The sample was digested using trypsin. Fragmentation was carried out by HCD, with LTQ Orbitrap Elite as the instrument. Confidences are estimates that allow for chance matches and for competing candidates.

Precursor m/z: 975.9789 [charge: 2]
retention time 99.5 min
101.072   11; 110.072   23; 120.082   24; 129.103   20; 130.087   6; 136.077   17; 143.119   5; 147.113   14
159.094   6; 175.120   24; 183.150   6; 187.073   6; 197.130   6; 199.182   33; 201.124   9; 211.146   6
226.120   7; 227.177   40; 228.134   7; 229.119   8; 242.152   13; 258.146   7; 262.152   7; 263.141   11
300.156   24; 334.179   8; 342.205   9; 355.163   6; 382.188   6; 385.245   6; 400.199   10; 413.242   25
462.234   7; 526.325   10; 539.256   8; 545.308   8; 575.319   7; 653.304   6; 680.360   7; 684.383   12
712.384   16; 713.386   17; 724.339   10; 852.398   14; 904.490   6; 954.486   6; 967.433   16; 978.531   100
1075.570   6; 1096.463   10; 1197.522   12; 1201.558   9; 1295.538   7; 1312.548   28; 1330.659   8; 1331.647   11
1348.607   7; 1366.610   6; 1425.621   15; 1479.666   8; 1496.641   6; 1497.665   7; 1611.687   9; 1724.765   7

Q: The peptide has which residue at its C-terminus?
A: Arginine, R.

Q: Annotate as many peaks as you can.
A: 101.07 imm. Q, 136.08 imm. Y, 175.12 y1, 199.18 a2, 227.18 b2, 262.15 y2, 300.16 internal LDA, 342.21 internal LLD, 413.24 internal LLDA, 526.33 b5, 539.26 y4, 653.30 y5, 724.34 y6, 852.40 y7, 967.43 y8, 1096.46 y9, 1197.52 y10, 1295.54 y11-17, 1312.55 y11, 1425.62 y12, 1496.64 y13, 1611.69 y14, 1724.77 y15

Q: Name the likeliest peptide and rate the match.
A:
1. ILLDALDTEDQANNYSR | almost certain

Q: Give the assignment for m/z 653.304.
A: The annotation at m/z 653.304 is y5, which stands for the last 5 residues (NNYSR), charge 1+.

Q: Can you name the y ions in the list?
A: y1, y2, y4, y5, y6, y7, y8, y9, y10, y11, y12, y13, y14 and y15.

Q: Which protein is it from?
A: Actin cytoskeleton-regulatory complex protein PAN1 (PAN1, Q5AHB1), residues 647 to 663.